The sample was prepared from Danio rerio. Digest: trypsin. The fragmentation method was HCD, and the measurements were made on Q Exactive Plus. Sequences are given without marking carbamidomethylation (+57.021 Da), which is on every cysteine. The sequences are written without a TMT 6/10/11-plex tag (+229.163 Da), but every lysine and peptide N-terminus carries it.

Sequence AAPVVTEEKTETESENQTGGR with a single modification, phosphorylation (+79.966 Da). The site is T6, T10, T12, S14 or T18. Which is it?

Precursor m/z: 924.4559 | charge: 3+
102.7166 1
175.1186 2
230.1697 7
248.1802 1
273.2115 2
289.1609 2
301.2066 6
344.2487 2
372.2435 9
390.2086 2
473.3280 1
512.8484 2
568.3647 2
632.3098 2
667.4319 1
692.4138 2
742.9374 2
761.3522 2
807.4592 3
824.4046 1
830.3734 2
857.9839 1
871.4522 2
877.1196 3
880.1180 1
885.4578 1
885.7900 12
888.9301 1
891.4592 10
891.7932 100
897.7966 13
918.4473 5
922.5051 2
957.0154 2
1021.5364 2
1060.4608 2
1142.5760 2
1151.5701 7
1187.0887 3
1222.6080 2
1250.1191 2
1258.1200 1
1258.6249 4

With the modification at S14, the peptide reads AAPVVTEEKTETES[Phospho]ENQTGGR. For b12(2+) at 857.9839 and b13(2+) at 922.5051, S14 gives a match and placement on T12 gives none. Modification at S14 explains b10(2+) at 742.9374, b11(2+) at 807.4592 and b13(2+) at 922.5051; modification at T10 does not. Ion evidence (y4 at 390.2086, y6 at 632.3098 and y7 at 761.3522) fits S14, not T18.

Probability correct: 99%
Peaks accounted for:
- 175.1186: y1
- 230.1697: whole tag
- 273.2115: a1
- 289.1609: y3
- 301.2066: b1
- 344.2487: a2
- 372.2435: b2
- 390.2086: y4
- 568.3647: b4
- 632.3098: y6
- 667.4319: b5
- 692.4138: b9(2+)
- 742.9374: b10(2+)
- 761.3522: y7
- 807.4592: b11(2+)
- 824.4046: y13-H3PO4(2+)
- 830.3734: y8-H3PO4
- 857.9839: b12(2+)
- 888.9301: y14-H3PO4(2+)
- 891.7932: precursor-H3PO4(3+)
- 918.4473: precursor-H2O(3+)
- 922.5051: b13(2+)
- 957.0154: b14-H3PO4(2+)
- 1021.5364: b15-H3PO4(2+)
- 1060.4608: y10-H3PO4
- 1142.5760: b17-H3PO4(2+)
- 1151.5701: y19-H3PO4(2+)
- 1187.0887: y20-H3PO4(2+)